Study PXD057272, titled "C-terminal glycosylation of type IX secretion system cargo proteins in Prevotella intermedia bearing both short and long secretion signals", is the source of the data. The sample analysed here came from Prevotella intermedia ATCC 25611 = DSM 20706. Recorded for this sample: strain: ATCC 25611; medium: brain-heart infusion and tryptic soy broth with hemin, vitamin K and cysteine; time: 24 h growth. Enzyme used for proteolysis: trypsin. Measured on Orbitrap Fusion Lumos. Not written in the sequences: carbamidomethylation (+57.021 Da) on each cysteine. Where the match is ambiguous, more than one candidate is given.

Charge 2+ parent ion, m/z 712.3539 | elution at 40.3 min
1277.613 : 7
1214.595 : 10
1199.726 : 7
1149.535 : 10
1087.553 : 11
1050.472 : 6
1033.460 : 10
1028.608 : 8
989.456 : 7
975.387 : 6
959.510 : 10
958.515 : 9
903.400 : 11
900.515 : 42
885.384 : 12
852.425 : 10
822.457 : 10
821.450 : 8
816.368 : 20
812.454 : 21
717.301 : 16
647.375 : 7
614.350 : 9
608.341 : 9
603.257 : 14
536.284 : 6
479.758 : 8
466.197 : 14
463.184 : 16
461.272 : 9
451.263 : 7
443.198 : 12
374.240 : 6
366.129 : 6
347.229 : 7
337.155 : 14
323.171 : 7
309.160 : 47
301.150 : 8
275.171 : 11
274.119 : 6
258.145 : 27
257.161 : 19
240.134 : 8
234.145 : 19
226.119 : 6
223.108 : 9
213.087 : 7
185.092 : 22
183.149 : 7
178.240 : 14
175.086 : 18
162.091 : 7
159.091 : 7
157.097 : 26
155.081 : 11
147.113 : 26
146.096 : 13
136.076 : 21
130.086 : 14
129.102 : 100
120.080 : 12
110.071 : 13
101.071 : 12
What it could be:
1. (+26.02)-YFEHNVSFVQK: 85%
Mods: an acetaldehyde adduct on the N-terminus | Monoisotopic mass: 1422.6932 Da | Intensity explained: 56% | Backbone bonds with an ion: 9 of 10 | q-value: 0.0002 | Stretches of unproven order: Y1-F2
Assignments:
1277.613 : 7 (n/a)
1214.595 : 10 (n/a)
1199.726 : 7 (n/a)
1149.535 : 10 (b9)
1087.553 : 11 (y9)
1050.472 : 6 (b8)
1033.460 : 10 (n/a)
1028.608 : 8 (n/a)
989.456 : 7 (n/a)
975.387 : 6 (n/a)
959.510 : 10 (n/a)
958.515 : 9 (y8)
903.400 : 11 (b7)
900.515 : 42 (n/a)
885.384 : 12 (b7-H2O)
852.425 : 10 (n/a)
822.457 : 10 (n/a)
821.450 : 8 (y7)
816.368 : 20 (b6)
812.454 : 21 (n/a)
717.301 : 16 (b5)
647.375 : 7 (n/a)
614.350 : 9 (n/a)
608.341 : 9 (y5)
603.257 : 14 (b4)
536.284 : 6 (n/a)
479.758 : 8 (y8^2)
466.197 : 14 (b3)
463.184 : 16 (n/a)
461.272 : 9 (n/a)
451.263 : 7 (n/a)
443.198 : 12 (b7-H2O^2)
374.240 : 6 (y3)
366.129 : 6 (n/a)
347.229 : 7 (n/a)
337.155 : 14 (b2)
323.171 : 7 (n/a)
309.160 : 47 (a2)
301.150 : 8 (int(NVS))
275.171 : 11 (y2)
274.119 : 6 (n/a)
258.145 : 27 (y2-NH3)
257.161 : 19 (y2-H2O)
240.134 : 8 (n/a)
234.145 : 19 (n/a)
226.119 : 6 (n/a)
223.108 : 9 (n/a)
213.087 : 7 (n/a)
185.092 : 22 (n/a)
183.149 : 7 (n/a)
178.240 : 14 (n/a)
175.086 : 18 (n/a)
162.091 : 7 (a1)
159.091 : 7 (n/a)
157.097 : 26 (n/a)
155.081 : 11 (n/a)
147.113 : 26 (y1)
146.096 : 13 (n/a)
136.076 : 21 (imm(Y))
130.086 : 14 (y1-NH3)
129.102 : 100 (y1-H2O)
120.080 : 12 (imm(F))
110.071 : 13 (imm(H))
101.071 : 12 (imm(Q))